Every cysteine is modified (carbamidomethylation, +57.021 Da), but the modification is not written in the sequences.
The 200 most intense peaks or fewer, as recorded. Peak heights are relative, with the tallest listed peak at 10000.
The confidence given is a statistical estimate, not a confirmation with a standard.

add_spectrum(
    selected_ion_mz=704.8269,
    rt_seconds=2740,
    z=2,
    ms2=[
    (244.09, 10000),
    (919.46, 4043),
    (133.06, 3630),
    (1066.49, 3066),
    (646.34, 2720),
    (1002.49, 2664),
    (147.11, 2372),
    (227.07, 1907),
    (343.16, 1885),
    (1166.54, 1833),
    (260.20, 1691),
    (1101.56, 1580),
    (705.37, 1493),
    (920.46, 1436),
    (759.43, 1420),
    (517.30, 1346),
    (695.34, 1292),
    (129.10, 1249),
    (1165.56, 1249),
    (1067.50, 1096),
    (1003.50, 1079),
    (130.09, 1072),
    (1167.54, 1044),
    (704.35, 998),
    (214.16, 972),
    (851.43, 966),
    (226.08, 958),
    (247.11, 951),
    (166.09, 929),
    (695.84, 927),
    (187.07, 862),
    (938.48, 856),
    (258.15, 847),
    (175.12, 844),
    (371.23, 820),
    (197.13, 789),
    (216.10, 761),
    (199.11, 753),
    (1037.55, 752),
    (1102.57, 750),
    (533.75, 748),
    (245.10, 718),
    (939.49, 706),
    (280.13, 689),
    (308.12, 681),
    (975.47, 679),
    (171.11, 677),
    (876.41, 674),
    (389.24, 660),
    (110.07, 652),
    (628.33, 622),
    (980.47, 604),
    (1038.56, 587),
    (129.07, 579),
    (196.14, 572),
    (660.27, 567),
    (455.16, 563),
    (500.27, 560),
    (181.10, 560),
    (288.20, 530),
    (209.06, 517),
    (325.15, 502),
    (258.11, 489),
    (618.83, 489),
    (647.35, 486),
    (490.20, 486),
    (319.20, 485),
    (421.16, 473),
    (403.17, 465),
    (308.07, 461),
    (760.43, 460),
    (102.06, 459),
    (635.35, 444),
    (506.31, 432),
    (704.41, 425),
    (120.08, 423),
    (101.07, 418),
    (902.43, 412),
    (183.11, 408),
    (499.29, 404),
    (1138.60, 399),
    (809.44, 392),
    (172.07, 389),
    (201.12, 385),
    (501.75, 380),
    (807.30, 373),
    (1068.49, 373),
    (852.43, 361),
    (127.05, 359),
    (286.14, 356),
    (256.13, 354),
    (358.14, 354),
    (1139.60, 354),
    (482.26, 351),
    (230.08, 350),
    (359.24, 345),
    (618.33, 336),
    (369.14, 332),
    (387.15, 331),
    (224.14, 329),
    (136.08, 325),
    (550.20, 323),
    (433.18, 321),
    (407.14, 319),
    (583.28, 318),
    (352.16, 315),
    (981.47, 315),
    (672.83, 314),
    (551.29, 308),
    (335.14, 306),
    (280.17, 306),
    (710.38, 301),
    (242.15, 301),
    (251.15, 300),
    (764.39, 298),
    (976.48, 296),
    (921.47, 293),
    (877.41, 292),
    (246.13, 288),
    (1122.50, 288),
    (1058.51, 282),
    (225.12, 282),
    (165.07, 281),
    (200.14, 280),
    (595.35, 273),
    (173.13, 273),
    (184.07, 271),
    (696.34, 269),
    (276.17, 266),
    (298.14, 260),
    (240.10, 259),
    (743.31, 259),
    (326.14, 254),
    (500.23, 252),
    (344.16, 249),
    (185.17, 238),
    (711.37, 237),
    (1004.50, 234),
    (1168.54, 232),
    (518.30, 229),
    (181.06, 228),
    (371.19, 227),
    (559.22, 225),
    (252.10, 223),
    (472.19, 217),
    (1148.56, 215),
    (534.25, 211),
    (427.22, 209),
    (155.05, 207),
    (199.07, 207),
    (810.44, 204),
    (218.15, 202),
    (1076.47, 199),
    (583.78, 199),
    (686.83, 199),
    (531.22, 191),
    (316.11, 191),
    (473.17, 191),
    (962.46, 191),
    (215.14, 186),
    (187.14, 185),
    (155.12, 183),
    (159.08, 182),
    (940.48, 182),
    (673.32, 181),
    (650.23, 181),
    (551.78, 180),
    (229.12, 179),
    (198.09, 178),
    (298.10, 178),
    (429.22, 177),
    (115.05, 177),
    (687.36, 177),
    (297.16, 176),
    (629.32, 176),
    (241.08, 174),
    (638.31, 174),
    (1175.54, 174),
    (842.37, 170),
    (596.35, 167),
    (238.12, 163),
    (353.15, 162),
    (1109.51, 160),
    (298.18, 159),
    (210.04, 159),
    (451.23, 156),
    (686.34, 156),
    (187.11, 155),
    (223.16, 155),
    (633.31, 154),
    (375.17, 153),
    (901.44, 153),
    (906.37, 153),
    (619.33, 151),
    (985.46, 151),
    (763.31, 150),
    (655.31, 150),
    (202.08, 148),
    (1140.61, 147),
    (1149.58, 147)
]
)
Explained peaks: 147.11: y1 +K | 260.20: y2 +I | 389.24: y3 +E | 517.30: y4 +Q | 646.34: y5 +E | 759.43: y6 +I | 919.46: y7 +C | 1066.49: y8 +M[Oxidation] | 533.75: y8^2+ | 1165.56: y9 +V | 583.28: y9^2+ | 244.09: b2 +DQ | 343.16: b3 +V | 490.20: b4 +M[Oxidation] | 650.23: b5 +C | 763.31: b6 +I | 129.10: y1-18 | 130.09: y1-17 | 371.23: y3-18 | 499.29: y4-18 | 500.27: y4-17 | 628.33: y5-18 | 901.44: y7-18 | 902.43: y7-17 | 451.23: y7-18^2+ | 1002.49: y8-64 | 501.75: y8-64^2+ | 1101.56: y9-64 | 551.29: y9-64^2+ | 638.31: y10-18^2+ | 226.08: b2-18 | 227.07: b2-17 | 325.15: b3-18 | 326.14: b3-17 | 472.19: b4-18 | 473.17: b4-17 | 216.10: a2 | 672.83: precursor-64^2+ | 240.10: int(EQ-18) | 247.11: int(VM[Oxidation]) | 258.11: int(EQ) | 308.07: int(M[Oxidation]C) | 369.14: int(EQE-18) | 371.19: int(IEQ) | 375.17: int(QVM[Oxidation]) | 387.15: int(EQE) | 403.17: int(CIE) | 407.14: int(VM[Oxidation]C) | 421.16: int(M[Oxidation]CI) | 500.23: int(IEQE) | 531.22: int(CIEQ) | 550.20: int(M[Oxidation]CIE) | 101.07: Imm-Q | 102.06: Imm-E | 245.10: b2 isotope | 344.16: b3 isotope | 518.30: y4 isotope | 534.25: y8^2+ isotope | 551.78: y9-64^2+ isotope | 583.78: y9^2+ isotope | 647.35: y5 isotope | 760.43: y6 isotope | 920.46: y7 isotope | 921.47: y7 2nd isotope | 1003.50: y8-64 isotope | 1004.50: y8-64 2nd isotope | 1067.50: y8 isotope | 1068.49: y8 2nd isotope | 1102.57: y9-64 isotope
Interpretation: DQVM[Oxidation]CIEQEIK - confident, 99%
Mods: oxidation on M4; Chemical formula: C57H97N15O22S2; Calculated monoisotopic mass: 1407.6374 Da; Matched intensity: 53%; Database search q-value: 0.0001; From protein: Signal transducer and activator of transcription 1 (Stat1, P42225); Protein positions: 151-161; Residues the ladder does not order: D1-Q2
Probable second peptide in the scan: GNPTVEVDLYTAK, 2+, precursor 703.86. Ions: 172.07: b2 | 218.15: y2 | 319.20: y3 | 482.26: y4 | 595.35: y5 | 710.38: y6 | 809.44: y7 | 938.48: y8 | 1037.55: y9 | 1138.60: y10

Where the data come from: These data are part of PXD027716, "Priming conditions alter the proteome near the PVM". The sample originates from Mus musculus. Conditions of this sample: strain: T. gondii ME49 expressing GFP and luciferase; material: bone marrow-derived dendritic cells; treatment: Toxoplasma gondii infection; time: 2 h post-infection. The proteins were cleaved with trypsin. Acquisition details: instrument Q Exactive HF, fragmentation HCD.